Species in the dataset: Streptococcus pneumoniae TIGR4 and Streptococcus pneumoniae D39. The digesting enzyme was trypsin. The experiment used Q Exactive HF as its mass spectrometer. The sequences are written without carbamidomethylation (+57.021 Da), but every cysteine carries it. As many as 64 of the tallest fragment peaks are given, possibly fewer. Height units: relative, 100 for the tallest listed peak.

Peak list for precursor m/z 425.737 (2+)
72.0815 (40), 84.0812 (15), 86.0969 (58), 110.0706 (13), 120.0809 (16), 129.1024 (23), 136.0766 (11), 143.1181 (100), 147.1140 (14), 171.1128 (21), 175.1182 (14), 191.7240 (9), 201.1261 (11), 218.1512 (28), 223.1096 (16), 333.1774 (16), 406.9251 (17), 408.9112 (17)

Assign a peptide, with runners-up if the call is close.
- GIVTFDAK 95%

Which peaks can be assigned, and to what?
72.0815 (imm. V), 84.0812 (imm. K-NH3), 86.0969 (imm. L/I), 120.0809 (imm. F), 129.1024 (y1-H2O), 143.1181 (a2), 147.1140 (y1), 171.1128 (b2), 201.1261 (y2-NH3), 218.1512 (y2), 333.1774 (y3)

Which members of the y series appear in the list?
y1, y2 and y3.

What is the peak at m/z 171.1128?
That's b2 at m/z 171.1128, in other words the first 2 residues (GI), charge 1+.